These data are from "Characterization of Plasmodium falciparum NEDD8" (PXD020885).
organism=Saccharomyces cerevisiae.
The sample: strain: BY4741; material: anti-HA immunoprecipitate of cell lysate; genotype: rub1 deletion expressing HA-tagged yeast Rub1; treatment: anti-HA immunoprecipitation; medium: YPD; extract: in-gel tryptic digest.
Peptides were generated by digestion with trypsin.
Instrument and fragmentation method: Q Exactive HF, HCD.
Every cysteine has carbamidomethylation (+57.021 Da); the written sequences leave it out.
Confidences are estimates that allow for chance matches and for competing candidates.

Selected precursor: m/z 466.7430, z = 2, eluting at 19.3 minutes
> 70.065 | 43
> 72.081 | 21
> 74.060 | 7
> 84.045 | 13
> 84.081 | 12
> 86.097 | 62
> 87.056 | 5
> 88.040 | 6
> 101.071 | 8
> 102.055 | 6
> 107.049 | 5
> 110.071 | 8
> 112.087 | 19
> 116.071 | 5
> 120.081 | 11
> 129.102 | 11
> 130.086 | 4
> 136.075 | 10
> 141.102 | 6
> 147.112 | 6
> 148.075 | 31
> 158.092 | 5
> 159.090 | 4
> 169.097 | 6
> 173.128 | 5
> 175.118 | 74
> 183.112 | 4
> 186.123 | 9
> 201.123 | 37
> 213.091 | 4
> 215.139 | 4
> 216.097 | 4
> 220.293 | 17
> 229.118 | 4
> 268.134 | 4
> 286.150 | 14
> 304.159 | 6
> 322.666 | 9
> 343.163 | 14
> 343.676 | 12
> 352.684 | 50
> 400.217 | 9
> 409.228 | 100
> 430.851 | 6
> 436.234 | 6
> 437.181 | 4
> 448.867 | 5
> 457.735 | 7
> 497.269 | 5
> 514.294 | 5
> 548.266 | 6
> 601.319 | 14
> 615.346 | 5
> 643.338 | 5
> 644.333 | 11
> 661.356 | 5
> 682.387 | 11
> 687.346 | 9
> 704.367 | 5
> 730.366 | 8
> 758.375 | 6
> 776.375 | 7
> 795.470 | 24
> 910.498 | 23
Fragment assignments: none made
Best hit: no confident match
Neutral mass: 931.471 Da